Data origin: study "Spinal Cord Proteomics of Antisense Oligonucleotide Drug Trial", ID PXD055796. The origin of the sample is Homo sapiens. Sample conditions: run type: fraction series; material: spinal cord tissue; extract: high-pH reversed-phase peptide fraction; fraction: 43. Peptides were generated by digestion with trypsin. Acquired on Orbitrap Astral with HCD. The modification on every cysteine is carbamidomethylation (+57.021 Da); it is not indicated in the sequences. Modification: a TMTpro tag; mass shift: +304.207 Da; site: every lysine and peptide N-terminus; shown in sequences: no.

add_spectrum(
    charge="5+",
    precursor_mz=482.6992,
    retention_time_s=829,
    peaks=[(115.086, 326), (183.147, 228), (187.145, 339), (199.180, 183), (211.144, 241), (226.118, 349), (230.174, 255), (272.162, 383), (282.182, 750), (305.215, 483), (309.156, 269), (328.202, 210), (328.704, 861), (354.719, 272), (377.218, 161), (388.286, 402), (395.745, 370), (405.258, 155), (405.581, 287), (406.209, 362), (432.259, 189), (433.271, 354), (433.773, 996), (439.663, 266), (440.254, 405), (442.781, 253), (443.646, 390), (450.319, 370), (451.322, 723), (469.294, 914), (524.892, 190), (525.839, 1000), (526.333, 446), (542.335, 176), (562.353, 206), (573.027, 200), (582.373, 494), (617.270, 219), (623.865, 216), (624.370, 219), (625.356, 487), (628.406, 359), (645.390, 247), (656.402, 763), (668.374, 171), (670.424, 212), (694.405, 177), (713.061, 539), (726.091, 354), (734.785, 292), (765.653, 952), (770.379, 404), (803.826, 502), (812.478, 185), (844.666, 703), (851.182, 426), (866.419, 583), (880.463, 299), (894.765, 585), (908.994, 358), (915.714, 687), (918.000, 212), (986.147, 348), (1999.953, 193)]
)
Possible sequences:
  THLPLALLPQTLLDQK | almost certain
Modifications: only the fixed ones; Monoisotopic mass: 2408.4652 Da; Error: -2.3 ppm; Residues whose order the peaks leave open: T1-H2, P4-L5, P9-L13, D14-Q15
Ions assigned:
451.32 → y1
694.41 → y3
623.87 → y8++
272.16 → b2++
656.40 → b3
328.70 → b3++
433.77 → b5++
469.29 → b6++
525.84 → b7++
582.37 → b8++
562.35 → y2-NH3
628.41 → a3
803.83 → prec+++
282.18 → internal PLA
305.22 → whole tag
624.37 → y8++ isotope